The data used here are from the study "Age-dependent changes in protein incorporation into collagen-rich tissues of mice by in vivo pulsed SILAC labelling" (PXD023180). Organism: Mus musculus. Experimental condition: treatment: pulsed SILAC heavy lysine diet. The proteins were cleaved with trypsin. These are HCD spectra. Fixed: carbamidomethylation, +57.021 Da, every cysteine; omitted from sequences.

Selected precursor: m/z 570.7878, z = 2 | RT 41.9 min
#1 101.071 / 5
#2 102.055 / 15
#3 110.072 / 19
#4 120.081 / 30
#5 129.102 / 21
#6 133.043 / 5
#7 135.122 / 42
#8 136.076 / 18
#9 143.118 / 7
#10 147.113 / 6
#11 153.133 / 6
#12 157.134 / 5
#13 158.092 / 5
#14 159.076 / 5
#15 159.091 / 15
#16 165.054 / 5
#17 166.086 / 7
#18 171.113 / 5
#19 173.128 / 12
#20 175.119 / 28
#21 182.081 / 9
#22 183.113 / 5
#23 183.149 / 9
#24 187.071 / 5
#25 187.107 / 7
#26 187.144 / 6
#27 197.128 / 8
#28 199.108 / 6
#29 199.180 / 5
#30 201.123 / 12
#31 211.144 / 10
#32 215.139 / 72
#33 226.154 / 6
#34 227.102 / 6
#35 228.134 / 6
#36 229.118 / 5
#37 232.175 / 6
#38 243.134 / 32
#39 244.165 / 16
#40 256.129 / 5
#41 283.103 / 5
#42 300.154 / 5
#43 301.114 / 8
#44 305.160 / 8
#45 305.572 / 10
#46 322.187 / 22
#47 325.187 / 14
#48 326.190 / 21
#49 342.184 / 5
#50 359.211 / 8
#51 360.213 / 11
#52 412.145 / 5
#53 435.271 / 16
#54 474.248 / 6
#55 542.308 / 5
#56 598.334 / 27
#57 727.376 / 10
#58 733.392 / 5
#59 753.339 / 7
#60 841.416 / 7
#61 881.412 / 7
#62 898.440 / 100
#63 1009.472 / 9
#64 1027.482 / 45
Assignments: y1 +R at 175.119; y2 +F at 322.187; y3 +I at 435.271; y4 +Y at 598.334; y5 +E at 727.376; y6 +N at 841.416; y7 +G at 898.440; y8 +E at 1027.482; b2 +IE at 243.134; b3 +G at 300.154; y1-NH3 at 158.092; y2-NH3 at 305.160; y7-NH3 at 881.412; y8-H2O at 1009.472; a2 at 215.139; internal EG-CO at 159.076; internal EG at 187.071; internal EGN-H2O at 283.103; internal EGN at 301.114; E immonium at 102.055; F immonium at 120.081; Y immonium at 136.076
Candidate peptides:
- IEGNEYIFR (50%)
- LEGNEYIFR (50%)
The I/L forms fit the peaks equally well.
Observed mass: 1139.561 Da